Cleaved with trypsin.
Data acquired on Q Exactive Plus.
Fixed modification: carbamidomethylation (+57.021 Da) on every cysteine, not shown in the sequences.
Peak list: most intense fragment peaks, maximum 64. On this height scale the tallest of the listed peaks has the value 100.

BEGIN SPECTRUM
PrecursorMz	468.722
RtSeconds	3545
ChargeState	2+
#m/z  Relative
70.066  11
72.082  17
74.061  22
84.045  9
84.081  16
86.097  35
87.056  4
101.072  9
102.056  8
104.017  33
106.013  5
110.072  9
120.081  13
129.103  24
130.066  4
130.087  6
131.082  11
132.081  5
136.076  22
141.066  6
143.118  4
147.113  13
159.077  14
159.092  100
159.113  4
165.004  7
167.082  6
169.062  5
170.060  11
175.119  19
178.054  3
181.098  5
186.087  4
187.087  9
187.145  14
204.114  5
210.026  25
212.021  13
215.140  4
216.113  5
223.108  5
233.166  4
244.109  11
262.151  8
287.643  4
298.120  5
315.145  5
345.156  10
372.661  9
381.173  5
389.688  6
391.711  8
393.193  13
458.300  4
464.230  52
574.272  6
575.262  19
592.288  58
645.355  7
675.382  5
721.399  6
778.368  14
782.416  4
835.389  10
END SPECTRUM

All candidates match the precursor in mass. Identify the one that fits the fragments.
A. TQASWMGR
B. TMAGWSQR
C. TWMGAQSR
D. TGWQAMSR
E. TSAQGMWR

The answer is D. Number of matched b and y ions: 3 for A, 2 for B, 3 for C, 10 for D and 2 for E.

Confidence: 99%
Fragment assignments: y1 +R = 175.12; y2 +S = 262.15; y3 +M = 393.19; y4 +A = 464.23; y5 +Q = 592.29; y6 +W = 778.37; y6²⁺ = 389.69; y7 +G = 835.39; b2 +TG = 159.08; b3 +W = 345.16; y5-H2O = 574.27; y5-NH3 = 575.26; y5-H2O²⁺ = 287.64; y6-NH3²⁺ = 381.17; b2-H2O = 141.07; a1 = 74.06; a2 = 131.08; internal GW-CO = 216.11; internal GW = 244.11; internal WQ = 315.15; Imm-Q-NH3 = 84.05; Imm-Q = 101.07; Imm-W = 159.09